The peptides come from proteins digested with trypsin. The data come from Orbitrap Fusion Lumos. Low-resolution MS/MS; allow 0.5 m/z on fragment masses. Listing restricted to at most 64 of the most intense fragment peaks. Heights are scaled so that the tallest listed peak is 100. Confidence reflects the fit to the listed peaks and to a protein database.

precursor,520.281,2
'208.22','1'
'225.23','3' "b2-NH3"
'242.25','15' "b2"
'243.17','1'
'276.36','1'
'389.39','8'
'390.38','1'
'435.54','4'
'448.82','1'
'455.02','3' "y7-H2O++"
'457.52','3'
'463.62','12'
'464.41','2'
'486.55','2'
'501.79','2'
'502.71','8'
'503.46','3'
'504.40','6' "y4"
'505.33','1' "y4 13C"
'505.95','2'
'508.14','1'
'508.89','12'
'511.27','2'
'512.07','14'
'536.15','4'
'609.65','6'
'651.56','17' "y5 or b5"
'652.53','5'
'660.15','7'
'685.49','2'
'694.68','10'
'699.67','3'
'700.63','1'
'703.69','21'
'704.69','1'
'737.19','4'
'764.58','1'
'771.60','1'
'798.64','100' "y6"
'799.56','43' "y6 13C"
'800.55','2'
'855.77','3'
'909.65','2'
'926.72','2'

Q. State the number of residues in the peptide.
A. It has 8 residues.

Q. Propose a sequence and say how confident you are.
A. LQFFDITR [firm, 99%]

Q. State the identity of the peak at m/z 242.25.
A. m/z 242.25 is labelled b2, which refers to the first 2 residues (LQ), charge 1+.